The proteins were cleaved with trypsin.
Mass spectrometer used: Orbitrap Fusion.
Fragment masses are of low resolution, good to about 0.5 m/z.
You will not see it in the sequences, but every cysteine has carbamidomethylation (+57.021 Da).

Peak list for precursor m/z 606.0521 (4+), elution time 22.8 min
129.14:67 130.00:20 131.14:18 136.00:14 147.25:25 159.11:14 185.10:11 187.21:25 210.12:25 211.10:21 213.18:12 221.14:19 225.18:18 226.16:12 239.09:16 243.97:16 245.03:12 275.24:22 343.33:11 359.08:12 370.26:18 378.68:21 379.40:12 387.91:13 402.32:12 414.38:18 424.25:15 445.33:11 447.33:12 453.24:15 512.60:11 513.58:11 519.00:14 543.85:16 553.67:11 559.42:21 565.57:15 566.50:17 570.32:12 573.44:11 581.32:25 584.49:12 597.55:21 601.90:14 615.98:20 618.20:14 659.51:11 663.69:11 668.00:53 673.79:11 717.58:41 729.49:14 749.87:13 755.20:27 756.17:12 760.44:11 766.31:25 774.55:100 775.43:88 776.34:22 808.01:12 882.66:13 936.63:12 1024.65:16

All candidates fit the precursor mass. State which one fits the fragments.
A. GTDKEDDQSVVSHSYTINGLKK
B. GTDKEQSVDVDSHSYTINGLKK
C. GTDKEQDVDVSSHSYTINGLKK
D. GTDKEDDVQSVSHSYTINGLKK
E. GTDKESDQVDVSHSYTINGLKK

C

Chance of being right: 0.99
Explained peaks: 147.25: y1 +K, 275.24: y2 +K, 445.33: y4 +GL, 559.42: y5 +N, 936.63: y8 +YTI, 512.60: y9++ +S, 668.00: y12++ +SSH, 717.58: y13++ +V, 159.11: b2 +GT, 402.32: b4 +DK, 774.55: b7 +EQD, 129.14: y1-H2O, 601.90: p-H2O++++, 136.00: Imm-Y